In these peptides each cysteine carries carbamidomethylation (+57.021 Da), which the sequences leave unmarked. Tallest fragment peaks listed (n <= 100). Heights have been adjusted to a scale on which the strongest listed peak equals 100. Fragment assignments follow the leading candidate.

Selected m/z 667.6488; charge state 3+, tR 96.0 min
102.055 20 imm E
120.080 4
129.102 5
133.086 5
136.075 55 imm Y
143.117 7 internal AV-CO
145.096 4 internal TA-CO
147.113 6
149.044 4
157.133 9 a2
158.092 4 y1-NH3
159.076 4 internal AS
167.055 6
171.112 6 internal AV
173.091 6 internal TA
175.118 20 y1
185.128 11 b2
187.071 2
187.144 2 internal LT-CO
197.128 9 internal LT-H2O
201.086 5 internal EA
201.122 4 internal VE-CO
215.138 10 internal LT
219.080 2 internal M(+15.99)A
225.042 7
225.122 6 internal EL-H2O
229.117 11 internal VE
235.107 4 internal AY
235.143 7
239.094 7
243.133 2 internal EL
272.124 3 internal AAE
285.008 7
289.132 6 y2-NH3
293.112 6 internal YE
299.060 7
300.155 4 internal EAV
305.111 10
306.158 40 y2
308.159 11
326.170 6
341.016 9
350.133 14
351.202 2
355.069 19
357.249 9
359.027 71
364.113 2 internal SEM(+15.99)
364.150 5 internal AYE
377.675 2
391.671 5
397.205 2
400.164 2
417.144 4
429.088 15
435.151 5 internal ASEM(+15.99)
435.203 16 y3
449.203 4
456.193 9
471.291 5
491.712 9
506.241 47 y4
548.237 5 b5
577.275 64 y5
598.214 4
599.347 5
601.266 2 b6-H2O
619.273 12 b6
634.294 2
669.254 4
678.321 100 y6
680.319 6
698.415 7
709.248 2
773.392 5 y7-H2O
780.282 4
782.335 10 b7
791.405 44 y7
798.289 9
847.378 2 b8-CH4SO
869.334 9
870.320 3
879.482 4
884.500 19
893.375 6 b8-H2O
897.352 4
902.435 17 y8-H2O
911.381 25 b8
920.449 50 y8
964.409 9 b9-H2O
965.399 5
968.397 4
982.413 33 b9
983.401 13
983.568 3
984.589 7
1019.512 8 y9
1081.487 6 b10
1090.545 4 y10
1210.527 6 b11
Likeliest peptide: IASEM(+15.99)AYEAVELTAAEMR
Confidence in the match: firm, 99%
Mods: oxidation on M5; Theoretical neutral mass: 1999.9231 Da; From protein: A-kinase anchor protein 4 (AKAP4, Q5JQC9); Species: Homo sapiens; Residues whose order the peaks leave open: I1-A2, S3-M5

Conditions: Origin (species): Homo sapiens. Recorded for this sample: material: ejaculated spermatozoa. The peptides result from digestion with trypsin. Fragmentation used: HCD.